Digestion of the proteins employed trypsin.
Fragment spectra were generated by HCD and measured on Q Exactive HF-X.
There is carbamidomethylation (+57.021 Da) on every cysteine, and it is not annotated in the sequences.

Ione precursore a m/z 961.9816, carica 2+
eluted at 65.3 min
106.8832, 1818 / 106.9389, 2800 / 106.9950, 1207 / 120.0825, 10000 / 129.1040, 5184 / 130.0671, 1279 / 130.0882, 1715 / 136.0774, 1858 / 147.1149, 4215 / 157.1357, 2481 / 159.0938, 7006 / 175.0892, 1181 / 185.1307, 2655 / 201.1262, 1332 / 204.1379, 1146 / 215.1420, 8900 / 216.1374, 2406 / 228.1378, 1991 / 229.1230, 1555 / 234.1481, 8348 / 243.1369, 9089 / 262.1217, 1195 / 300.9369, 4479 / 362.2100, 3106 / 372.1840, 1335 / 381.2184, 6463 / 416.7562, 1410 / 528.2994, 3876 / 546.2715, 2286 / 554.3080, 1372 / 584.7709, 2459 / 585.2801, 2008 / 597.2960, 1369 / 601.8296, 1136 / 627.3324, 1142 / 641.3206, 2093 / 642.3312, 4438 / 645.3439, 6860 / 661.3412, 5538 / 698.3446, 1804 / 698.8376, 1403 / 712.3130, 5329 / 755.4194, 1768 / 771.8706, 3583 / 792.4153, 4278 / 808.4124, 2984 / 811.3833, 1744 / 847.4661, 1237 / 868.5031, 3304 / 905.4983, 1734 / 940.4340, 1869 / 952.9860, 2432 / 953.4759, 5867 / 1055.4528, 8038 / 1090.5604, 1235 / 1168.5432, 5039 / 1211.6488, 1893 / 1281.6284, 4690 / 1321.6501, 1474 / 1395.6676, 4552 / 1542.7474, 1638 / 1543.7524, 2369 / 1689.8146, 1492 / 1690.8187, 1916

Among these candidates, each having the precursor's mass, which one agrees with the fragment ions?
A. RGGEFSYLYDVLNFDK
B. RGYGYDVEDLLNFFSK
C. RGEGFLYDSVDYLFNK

Option: B; peptide: RGYGYDVEDLLNFFSK. b and y ions that find a matching peak: 1 for A, 19 for B and 1 for C.

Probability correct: 99%
Ions assigned: 147.1149 y1, 234.1481 y2, 381.2184 y3, 642.3312 y5, 755.4194 y6, 868.5031 y7, 1211.6488 y10, 712.3130 b6, 811.3833 b7, 940.4340 b8, 1055.4528 b9, 1168.5432 b10, 584.7709 b10++, 1281.6284 b11, 641.3206 b11++, 1395.6676 b12, 698.3446 b12++, 1542.7474 b13, 771.8706 b13++, 1689.8146 b14, 129.1040 y1-H2O, 130.0882 y1-NH3, 216.1374 y2-H2O, 952.9860 p-H2O++, 953.4759 p-NH3++, 201.1262 int(VE-CO), 228.1378 int(LN), 229.1230 int(VE), 262.1217 int(NF), 120.0825 imm(F), 136.0774 imm(Y), 1543.7524 b13 isotope, 1690.8187 b14 isotope